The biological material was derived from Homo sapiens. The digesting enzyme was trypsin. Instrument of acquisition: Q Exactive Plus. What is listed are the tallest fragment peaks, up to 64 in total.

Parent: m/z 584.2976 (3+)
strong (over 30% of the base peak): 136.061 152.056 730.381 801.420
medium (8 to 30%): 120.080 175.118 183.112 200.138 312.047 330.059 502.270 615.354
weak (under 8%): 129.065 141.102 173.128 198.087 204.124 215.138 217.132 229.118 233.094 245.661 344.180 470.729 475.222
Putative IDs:
1. MTELFQSLADLNNVR: 0.99
Theoretical neutral mass: 1749.8720 Da
Mass error: -0.6 ppm
Bond coverage: 7 of 14
Residues whose order the peaks leave open: M1-T2, E3-L4, F5-L8, N12-V14
Peaks accounted for: y7 801.420, y6 730.381, y5 615.354, Imm-F 120.080, y4 502.270, y1 175.118, b4 475.222, b2 233.094, TEL internal 344.180